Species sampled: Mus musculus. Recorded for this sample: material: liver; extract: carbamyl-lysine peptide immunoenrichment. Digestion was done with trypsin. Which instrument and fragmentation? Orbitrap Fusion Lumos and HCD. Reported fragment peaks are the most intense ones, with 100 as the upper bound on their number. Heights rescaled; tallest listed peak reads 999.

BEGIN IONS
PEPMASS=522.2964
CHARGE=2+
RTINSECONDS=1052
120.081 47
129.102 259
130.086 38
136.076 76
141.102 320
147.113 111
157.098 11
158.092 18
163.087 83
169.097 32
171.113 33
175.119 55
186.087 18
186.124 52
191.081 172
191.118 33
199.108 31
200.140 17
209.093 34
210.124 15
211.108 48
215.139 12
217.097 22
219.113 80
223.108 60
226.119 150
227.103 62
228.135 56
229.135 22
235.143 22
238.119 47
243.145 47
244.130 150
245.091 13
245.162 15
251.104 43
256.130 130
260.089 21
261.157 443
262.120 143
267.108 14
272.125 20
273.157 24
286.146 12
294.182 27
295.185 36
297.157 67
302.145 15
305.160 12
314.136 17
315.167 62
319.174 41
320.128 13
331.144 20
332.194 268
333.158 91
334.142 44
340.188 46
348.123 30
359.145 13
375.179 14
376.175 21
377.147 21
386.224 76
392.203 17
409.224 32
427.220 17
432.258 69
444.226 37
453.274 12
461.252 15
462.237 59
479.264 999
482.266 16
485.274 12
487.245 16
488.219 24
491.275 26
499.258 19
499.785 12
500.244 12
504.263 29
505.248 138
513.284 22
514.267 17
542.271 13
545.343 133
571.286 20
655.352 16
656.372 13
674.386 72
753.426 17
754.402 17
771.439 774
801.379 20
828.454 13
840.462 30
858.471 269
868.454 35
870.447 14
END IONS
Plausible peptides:
* K(cam)SPEIISGR	0.80
* (cam)-KSPEIISGR	0.10
Protein's organism: Mus musculus
Fragment matches, taking the likeliest candidate:
158.092  y1-NH3
175.119  y1
245.162  a2
256.130  b2-NH3
273.157  b2
302.145  y3-NH3
314.136  int SPE
319.174  y3
340.188  int PEI
386.224  y7 2+
427.220  int SPEI
432.258  y4
453.274  int PEII
499.258  b4
545.343  y5
656.372  y6-H2O
674.386  y6
753.426  y7-H2O
771.439  y7
840.462  y8-H2O
858.471  y8